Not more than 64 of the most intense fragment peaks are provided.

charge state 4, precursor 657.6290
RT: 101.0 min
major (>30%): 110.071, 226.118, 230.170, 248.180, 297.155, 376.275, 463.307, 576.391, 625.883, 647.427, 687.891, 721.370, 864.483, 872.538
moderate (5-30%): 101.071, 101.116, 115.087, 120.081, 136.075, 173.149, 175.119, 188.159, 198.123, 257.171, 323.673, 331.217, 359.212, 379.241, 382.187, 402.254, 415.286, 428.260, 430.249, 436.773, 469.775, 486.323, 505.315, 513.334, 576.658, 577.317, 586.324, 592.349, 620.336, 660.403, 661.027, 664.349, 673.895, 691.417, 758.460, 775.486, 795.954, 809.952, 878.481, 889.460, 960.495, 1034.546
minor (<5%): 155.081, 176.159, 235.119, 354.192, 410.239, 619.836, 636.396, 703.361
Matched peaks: 376.275 = y1 +K[TMT6plex], 463.307 = y2 +S, 576.391 = y3 +L, 647.427 = y4 +A, 775.486 = y5 +Q, 872.538 = y6 +P, 436.773 = y6++, 359.212 = b1 +[TMT6plex]-E, 430.249 = b2 +A, 577.317 = b3 +F, 664.349 = b4 +S, 721.370 = b5 +G, 889.460 = b7 +PA, 960.495 = b8 +A, 687.891 = b10++ +GK[TMT6plex], 809.952 = b12++ +PF, 878.481 = b13++ +H, 661.027 = b15+++ +PQ, 758.460 = y5-NH3, 379.241 = y5-H2O++, 428.260 = y6-NH3++, 703.361 = b5-H2O, 331.217 = a1, 402.254 = a2, 155.081 = internal GP, 198.123 = internal PQ-CO, 226.118 = internal PQ, 235.119 = internal HP, 297.155 = internal PQA, 382.187 = internal PFH, 410.239 = internal PQAL, 415.286 = internal GK[TMT6plex], 486.323 = internal AGK[TMT6plex], 101.071 = Q immonium, 110.071 = H immonium, 120.081 = F immonium, 230.170 = whole tag
ID: [TMT6plex]-EAFSGPAAGK[TMT6plex]PFHPQALSK[TMT6plex] - secure
Mods: a TMT 6/10/11-plex tag on the N-terminus, a TMT 6/10/11-plex tag on K10 and a TMT 6/10/11-plex tag on K19
Chemical formula: C113[13C]12H194N27[15N]3O31
Calculated monoisotopic mass: 2626.4840 Da
Precursor error: +1.1 ppm
Intensity explained: 73%
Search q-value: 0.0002
Neutral mass: 2626.487 Da
Residues the ladder does not order: P6-A7, G9-K10, P11-F12

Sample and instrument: The sample comes from Mus musculus. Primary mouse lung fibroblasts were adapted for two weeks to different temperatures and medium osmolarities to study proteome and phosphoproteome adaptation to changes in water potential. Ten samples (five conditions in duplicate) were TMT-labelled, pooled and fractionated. The sample: material: primary lung fibroblasts; tmt channels: control, hypoosmotic, hyperosmotic, low temperature, high temperature (duplicates) mixed in one run. Protein digestion was performed with trypsin. Data were collected with HCD fragmentation on Q Exactive.